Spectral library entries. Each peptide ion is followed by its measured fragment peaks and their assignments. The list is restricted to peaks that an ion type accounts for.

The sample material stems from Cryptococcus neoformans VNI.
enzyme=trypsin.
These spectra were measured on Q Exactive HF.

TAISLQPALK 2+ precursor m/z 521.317
86.097/100 = immonium L/I
173.091/82 = b2
145.097/54 = a2
756.458/36 = y7
428.285/32 = y4
201.122/14 = internal-IS
669.426/13 = y6
286.175/11 = b3
869.542/9 = y8
157.133/8 = internal-AI-CO
435.274/8 = y8++
556.342/7 = y5
147.112/7 = y1
74.060/7 = a1
355.196/7 = b4-H2O
173.128/6 = internal-IS-CO
373.207/5 = b4
101.071/5 = immonium Q
539.315/4 = y5-NH3
185.128/4 = internal-AI
260.196/3 = y2
129.102/3 = y1-H2O
70.066/2 = immonium P
329.180/2 = internal-SLQ
Probability correct: 0.99

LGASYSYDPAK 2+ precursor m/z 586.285
86.097/100 = immonium L/I
171.113/65 = b2
315.202/42 = y3
242.150/24 = b3
680.325/23 = y6
136.076/16 = immonium Y
251.103/13 = internal-SY
147.113/11 = y1
329.181/9 = b4
311.171/9 = b4-H2O
143.118/8 = a2
593.294/8 = y5
843.388/7 = y7
159.077/7 = internal-AS
430.229/6 = y4
216.098/5 = internal-GAS
131.082/5 = internal-AS-CO
129.103/5 = y1-H2O
930.418/5 = y8
301.186/4 = a4
84.081/4 = immonium K-NH3
130.086/3 = y1-NH3
474.234/3 = b5-H2O
Probability correct: 0.99

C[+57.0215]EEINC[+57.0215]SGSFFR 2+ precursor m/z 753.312
419.122/100 = b3
290.080/73 = b2
262.086/30 = a2
700.341/27 = y6
86.097/24 = immonium L/I
175.119/22 = y1
133.043/20 = a1
532.206/20 = b4
613.312/17 = y5
556.284/11 = y4
504.211/11 = a4
322.187/11 = y2
646.249/10 = b5
Probability correct: 0.99